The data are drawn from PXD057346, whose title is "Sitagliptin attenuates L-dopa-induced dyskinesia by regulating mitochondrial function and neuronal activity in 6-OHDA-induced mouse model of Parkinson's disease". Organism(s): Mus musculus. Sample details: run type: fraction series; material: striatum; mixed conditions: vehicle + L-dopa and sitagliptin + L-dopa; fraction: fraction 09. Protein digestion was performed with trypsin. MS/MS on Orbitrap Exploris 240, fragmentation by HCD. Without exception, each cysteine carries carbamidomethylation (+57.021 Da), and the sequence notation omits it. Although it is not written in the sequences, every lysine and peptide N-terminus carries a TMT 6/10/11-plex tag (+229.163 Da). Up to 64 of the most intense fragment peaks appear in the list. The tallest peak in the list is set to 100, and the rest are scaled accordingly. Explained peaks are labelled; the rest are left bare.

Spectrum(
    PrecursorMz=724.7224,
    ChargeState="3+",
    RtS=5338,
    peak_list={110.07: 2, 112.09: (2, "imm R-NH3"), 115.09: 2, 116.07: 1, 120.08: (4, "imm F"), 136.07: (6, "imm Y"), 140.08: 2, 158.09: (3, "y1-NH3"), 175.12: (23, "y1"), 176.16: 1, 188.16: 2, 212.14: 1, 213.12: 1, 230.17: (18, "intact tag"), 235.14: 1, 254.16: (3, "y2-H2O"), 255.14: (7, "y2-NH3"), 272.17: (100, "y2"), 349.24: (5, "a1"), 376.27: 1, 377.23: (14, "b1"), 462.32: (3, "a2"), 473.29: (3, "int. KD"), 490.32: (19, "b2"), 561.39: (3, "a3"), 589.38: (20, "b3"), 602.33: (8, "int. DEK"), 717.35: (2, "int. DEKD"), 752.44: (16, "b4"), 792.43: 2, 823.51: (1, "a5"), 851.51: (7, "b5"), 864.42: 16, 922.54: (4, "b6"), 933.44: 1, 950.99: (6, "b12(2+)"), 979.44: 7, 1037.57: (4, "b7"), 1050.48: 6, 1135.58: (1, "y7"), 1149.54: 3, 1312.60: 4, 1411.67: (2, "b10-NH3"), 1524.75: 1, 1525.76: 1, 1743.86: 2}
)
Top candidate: FLVYVAN[+0.9840]FDEKDPR
Confidence: confident
Modifications: deamidation on N7; Molecular formula: C96[13C]8H156N20[15N]2O28; Mass error: -9.9 ppm; Explained intensity: 83%; Backbone bonds with an ion: 9 of 13; Protein match: Rab GDP dissociation inhibitor beta (Gdi2, Q61598); Order taken from the database: F8-D12